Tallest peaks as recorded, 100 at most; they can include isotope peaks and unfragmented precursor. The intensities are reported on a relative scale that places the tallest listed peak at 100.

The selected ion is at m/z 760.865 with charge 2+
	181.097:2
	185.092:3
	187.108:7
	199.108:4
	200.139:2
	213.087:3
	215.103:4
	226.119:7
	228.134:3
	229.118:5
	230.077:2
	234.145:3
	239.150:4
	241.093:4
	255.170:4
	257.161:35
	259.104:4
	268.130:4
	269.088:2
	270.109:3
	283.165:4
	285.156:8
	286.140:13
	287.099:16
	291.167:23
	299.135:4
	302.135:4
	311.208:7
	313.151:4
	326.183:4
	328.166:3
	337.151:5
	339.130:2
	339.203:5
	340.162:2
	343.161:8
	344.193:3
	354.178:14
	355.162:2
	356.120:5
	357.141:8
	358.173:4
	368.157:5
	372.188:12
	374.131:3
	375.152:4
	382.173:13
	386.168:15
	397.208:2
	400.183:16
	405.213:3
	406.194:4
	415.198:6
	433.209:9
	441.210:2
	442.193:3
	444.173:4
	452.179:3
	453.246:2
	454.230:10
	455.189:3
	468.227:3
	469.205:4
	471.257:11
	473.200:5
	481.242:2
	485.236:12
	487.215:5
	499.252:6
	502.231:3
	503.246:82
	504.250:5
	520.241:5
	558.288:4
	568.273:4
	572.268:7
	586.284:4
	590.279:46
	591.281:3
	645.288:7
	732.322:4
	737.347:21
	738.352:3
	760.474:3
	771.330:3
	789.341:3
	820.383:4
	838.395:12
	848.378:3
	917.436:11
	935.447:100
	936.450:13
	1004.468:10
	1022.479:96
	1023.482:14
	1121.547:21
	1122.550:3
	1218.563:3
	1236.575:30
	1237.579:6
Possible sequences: {"GGGIDVSPTFSPDGSK": "99%"}
Mods: none
Elemental formula: C65H101N17O25
Share of listed intensity explained: 77%
Bond coverage: 11 of 15
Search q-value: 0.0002
Protein: Protein TolB homolog (CT0636, Q8KEQ0)
Position in protein: 288-303
Measured neutral mass: 1519.715 Da
Order taken from the database: G1-I4, S15-K16
Fragment assignments: 181.10 internal PT-H2O, 185.09 internal SP, 187.11 internal VS, 199.11 internal PT, 213.09 internal PD, 215.10 internal DV, 228.13 internal GGI, 229.12 internal ID, 234.15 y2, 257.16 a4, 270.11 internal PDG, 285.16 b4, 286.14 internal GID, 291.17 y3, 302.14 internal DVS, 343.16 internal GGID, 357.14 internal SPDG, 372.19 a5, 382.17 b5-H2O, 400.18 b5, 406.19 y4, 433.21 internal SPTF, 468.23 y9^2, 471.26 a6, 481.24 b6-H2O, 485.24 y5-H2O, 499.25 b6, 503.25 y5, 504.25 y5 M+1, 558.29 a7, 568.27 b7-H2O, 572.27 y6-H2O, 586.28 b7, 590.28 y6, 591.28 y6 M+1, 645.29 internal PTFSPD, 737.35 y7, 738.35 y7 M+1, 820.38 y8-H2O, 838.40 y8, 917.44 y9-H2O, 935.45 y9, 936.45 y9 M+1, 1004.47 y10-H2O, 1022.48 y10, 1023.48 y10 M+1, 1121.55 y11, 1122.55 y11 M+1, 1218.56 y12-H2O, 1236.58 y12, 1237.58 y12 M+1

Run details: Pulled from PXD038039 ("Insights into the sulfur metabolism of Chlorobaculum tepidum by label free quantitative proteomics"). The sample is from Chlorobaculum tepidum TLS. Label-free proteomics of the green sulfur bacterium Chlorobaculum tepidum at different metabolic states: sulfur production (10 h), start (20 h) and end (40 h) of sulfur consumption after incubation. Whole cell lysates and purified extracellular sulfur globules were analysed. The protease used was trypsin. Peptides were fragmented with HCD.